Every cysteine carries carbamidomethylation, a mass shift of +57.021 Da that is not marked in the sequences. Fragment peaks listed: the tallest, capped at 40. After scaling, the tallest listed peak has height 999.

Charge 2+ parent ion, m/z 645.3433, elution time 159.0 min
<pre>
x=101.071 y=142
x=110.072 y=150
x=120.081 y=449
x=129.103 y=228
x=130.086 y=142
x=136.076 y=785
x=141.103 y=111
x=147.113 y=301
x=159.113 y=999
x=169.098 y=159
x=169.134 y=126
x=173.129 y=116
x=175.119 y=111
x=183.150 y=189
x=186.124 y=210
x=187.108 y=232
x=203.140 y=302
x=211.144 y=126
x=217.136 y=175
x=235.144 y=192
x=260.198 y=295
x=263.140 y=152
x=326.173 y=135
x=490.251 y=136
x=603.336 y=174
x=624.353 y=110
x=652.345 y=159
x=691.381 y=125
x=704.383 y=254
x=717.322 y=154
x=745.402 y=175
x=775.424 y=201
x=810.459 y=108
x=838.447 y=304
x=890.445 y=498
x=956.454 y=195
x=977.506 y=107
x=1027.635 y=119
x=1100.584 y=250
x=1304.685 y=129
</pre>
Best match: IMQTDQLGSLLA
Certainty: uncertain, 60%
Precursor neutral mass: 1288.672 Da
Marked peaks:
<pre>
x=101.071 y=142 immonium Q
x=110.072 y=150 n/a
x=120.081 y=449 n/a
x=129.103 y=228 n/a
x=130.086 y=142 n/a
x=136.076 y=785 n/a
x=141.103 y=111 n/a
x=147.113 y=301 n/a
x=159.113 y=999 n/a
x=169.098 y=159 n/a
x=169.134 y=126 n/a
x=173.129 y=116 n/a
x=175.119 y=111 n/a
x=183.150 y=189 n/a
x=186.124 y=210 n/a
x=187.108 y=232 n/a
x=203.140 y=302 y2+
x=211.144 y=126 n/a
x=217.136 y=175 a2+
x=235.144 y=192 n/a
x=260.198 y=295 n/a
x=263.140 y=152 n/a
x=326.173 y=135 n/a
x=490.251 y=136 n/a
x=603.336 y=174 n/a
x=624.353 y=110 n/a
x=652.345 y=159 n/a
x=691.381 y=125 n/a
x=704.383 y=254 n/a
x=717.322 y=154 b6+
x=745.402 y=175 n/a
x=775.424 y=201 n/a
x=810.459 y=108 n/a
x=838.447 y=304 n/a
x=890.445 y=498 n/a
x=956.454 y=195 b9-H2O+
x=977.506 y=107 n/a
x=1027.635 y=119 n/a
x=1100.584 y=250 n/a
x=1304.685 y=129 n/a
</pre>

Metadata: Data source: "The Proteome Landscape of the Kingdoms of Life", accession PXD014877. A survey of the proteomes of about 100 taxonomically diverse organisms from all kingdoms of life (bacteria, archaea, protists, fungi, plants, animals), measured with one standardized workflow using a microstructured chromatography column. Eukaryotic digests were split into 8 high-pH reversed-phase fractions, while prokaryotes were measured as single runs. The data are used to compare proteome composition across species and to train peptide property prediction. Experimental condition: organism: Gallus gallus; fraction: high-pH fraction 7. Protease used: trypsin. Which instrument and fragmentation? Q Exactive and HCD.